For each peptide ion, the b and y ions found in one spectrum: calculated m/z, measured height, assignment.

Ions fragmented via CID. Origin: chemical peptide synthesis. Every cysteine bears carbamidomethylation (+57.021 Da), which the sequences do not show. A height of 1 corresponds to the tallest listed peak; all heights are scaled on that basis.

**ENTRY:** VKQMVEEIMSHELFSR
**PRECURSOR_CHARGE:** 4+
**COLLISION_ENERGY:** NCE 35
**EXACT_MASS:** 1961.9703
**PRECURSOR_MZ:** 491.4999
peak	m/z	Abundance	annotation
1	175.1190	0.01	y1
2	205.1133	0.01	y3 2+
3	228.1707	0.04	b2
4	244.1385	0.02	b4 2+
5	262.1510	0.03	y2
6	293.6727	0.09	b5 2+
7	326.1767	0.02	y5 2+
8	336.1640	0.06	y8 3+
9	356.2292	0.05	b3
10	358.1940	0.16	b6 2+
11	373.8587	0.15	y9 3+
12	394.7061	0.10	y6 2+
13	409.2194	0.19	y3
14	416.8729	0.04	y10 3+
15	422.7153	0.17	b7 2+
16	438.2178	0.43	b11 3+
17	438.2221	0.43	y7 2+
18	459.8871	0.12	y11 3+
19	479.2573	0.10	b8 2+
20	481.2320	0.04	b12 3+
21	487.2697	0.03	b4
22	503.7424	1.00	y8 2+
23	518.9267	0.03	b13 3+
24	522.3035	0.02	y4
25	536.5901	0.03	y13 3+
26	544.7776	0.05	b9 2+
27	560.2844	0.34	y9 2+
28	567.9495	0.04	b14 3+
29	579.2762	0.09	y14 3+
30	586.3381	0.16	b5
31	588.2936	0.03	b10 2+
32	624.8057	0.80	y10 2+
33	651.3461	0.05	y5
34	689.3270	0.84	y11 2+
35	715.3807	0.07	b6
36	721.3444	0.13	b12 2+
37	738.8612	0.04	y12 2+
38	777.8864	0.02	b13 2+
39	788.4050	0.01	y6
40	804.3815	0.01	y13 2+
41	844.4233	0.11	b7
42	851.4206	0.02	b14 2+
43	868.4108	0.01	y14 2+
44	875.4370	0.01	y7
45	957.5074	0.02	b8
46	1006.4775	0.01	y8
$$$$

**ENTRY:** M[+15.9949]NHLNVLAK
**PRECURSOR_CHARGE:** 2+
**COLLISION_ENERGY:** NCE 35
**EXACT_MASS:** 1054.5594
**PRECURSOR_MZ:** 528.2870
peak	m/z	Abundance	annotation
1	218.1499	0.30	y2
2	256.6179	0.01	b4 2+
3	262.0856	0.19	b2
4	313.6394	0.01	b5 2+
5	329.2183	0.01	y6 2+
6	331.2340	0.22	y3
7	363.1736	0.03	b6 2+
8	397.7478	1.00	y7 2+
9	399.1445	0.27	b3
10	419.7156	0.04	b7 2+
11	430.3024	0.12	y4
12	454.7693	0.13	y8 2+
13	455.2342	0.13	b8 2+
14	512.2286	0.21	b4
15	544.3453	0.38	y5
16	626.2715	0.12	b5
17	657.4294	0.74	y6
18	725.3399	0.41	b6
19	794.4883	0.87	y7
20	838.4240	0.50	b7
21	908.5312	0.06	y8
22	909.4611	0.55	b8
$$$$

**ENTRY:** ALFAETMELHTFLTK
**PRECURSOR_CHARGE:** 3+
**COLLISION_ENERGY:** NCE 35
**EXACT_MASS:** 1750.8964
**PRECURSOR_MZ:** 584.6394
peak	m/z	Abundance	annotation
1	181.1259	0.01	y3 2+
2	185.1284	0.11	b2
3	248.1605	0.01	y2
4	305.1840	0.01	y5 2+
5	332.1969	0.07	b3
6	361.2445	0.01	y3
7	373.7134	0.01	y6 2+
8	403.2340	0.04	b4
9	494.7767	0.02	y8 2+
10	508.3130	0.01	y4
11	532.2766	0.03	b5
12	560.2970	0.03	y9 2+
13	572.2788	0.01	b10 2+
14	609.3607	0.01	y5
15	622.8026	0.01	b11 2+
16	633.3243	0.02	b6
17	675.3421	0.20	y11 2+
18	696.3369	0.01	b12 2+
19	710.8607	0.44	y12 2+
20	746.4196	0.02	y6
21	752.8788	0.01	b13 2+
22	764.3647	0.02	b7
23	784.3949	1.00	y13 2+
24	803.4027	0.01	b14 2+
25	840.9369	0.03	y14 2+
26	859.5036	0.01	y7
27	893.4073	0.01	b8
28	988.5462	0.01	y8
29	1006.4914	0.01	b9
30	1119.5867	0.01	y9
31	1143.5503	0.01	b10
32	1220.6344	0.01	y10
33	1244.5980	0.01	b11
34	1349.6770	0.01	y11
35	1420.7141	0.01	y12
$$$$

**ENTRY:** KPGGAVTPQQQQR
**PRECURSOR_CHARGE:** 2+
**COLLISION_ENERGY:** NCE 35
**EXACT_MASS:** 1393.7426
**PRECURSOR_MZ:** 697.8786
peak	m/z	Abundance	annotation
1	226.1550	0.09	b2
2	283.1765	0.17	b3
3	303.1775	0.02	y2
4	340.1979	0.02	b4
5	392.7067	0.02	y6 2+
6	411.2350	0.07	b5
7	418.7349	0.01	b9 2+
8	431.2361	0.05	y3
9	443.2305	0.02	y7 2+
10	510.3035	0.18	b6
11	528.2833	0.01	y9 2+
12	546.7935	0.01	b11 2+
13	556.7940	0.01	y10 2+
14	559.2947	0.05	y4
15	585.3047	0.02	y11 2+
16	611.3511	0.28	b7
17	633.8311	0.55	y12 2+
18	687.3533	0.03	y5
19	708.4039	0.01	b8
20	784.4060	1.00	y6
21	836.4625	0.04	b9
22	885.4537	0.70	y7
23	964.5211	0.04	b10
24	984.5221	0.27	y8
25	1055.5592	0.07	y9
26	1092.5796	0.03	b11
27	1112.5807	0.17	y10
28	1169.6022	0.42	y11
29	1220.6382	0.04	b12
30	1266.6549	0.22	y12
$$$$

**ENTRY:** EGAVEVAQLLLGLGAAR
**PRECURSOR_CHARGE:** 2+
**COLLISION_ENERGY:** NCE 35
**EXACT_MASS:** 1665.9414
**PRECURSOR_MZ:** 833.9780
peak	m/z	Abundance	annotation
1	246.1561	0.01	y2
2	317.1932	0.13	y3
3	357.1768	0.01	b4
4	374.2146	0.32	y4
5	385.7478	0.01	y8 2+
6	486.2195	0.08	b5
7	487.2987	0.20	y5
8	506.3191	0.01	y10 2+
9	541.8376	0.03	y11 2+
10	544.3202	1.00	y6
11	585.2878	0.03	b6
12	591.3719	0.05	y12 2+
13	656.3250	0.07	b7
14	657.4042	0.41	y7
15	705.4274	0.01	y14 2+
16	769.4567	0.03	y16 2+
17	770.4883	0.29	y8
18	784.3835	0.05	b8
19	883.5724	0.08	y9
20	897.4677	0.10	b9
21	1010.5517	0.15	b10
22	1011.6309	0.37	y10
23	1082.6681	0.08	y11
24	1123.6357	0.20	b11
25	1180.6572	0.12	b12
26	1181.7365	0.15	y12
27	1293.7413	0.15	b13
28	1310.7791	0.05	y13
29	1350.7627	0.08	b14
30	1409.8475	0.01	y14
31	1421.7998	0.03	b15
32	1480.8846	0.01	y15
33	1492.8369	0.04	b16
$$$$